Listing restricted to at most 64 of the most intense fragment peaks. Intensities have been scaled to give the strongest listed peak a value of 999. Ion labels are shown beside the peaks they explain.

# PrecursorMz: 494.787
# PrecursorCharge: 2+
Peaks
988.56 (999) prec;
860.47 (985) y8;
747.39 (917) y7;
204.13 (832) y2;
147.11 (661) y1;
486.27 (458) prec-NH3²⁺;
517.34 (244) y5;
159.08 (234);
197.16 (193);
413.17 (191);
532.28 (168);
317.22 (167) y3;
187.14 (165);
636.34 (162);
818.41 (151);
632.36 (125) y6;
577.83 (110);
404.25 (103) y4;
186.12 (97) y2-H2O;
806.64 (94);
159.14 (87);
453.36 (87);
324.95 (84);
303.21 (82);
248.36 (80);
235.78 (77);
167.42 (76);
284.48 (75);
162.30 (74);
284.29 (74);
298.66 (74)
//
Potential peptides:
1) KLDDLSIGK: 0.99
Share of listed intensity explained: 70% | Bond coverage: 8 of 8 | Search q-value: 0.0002 | Protein: CSD domain-containing protein (cey-3, P91398) | Organism: Caenorhabditis elegans | Precursor neutral mass: 987.559 Da | Residues the ladder does not order: none

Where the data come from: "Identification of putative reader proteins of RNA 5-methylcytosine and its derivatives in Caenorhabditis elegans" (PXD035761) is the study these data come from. The sample under study is from Caenorhabditis elegans. Recorded for this sample: material: whole worm lysate, RNA bait pulldown; time: gravid adult; medium: NGM plates with E. coli HB101. The proteins were cleaved with trypsin. Instrument = Q Exactive. Peaks come from MaxQuant's processed lists, in which most multiply charged fragments are given as 1+.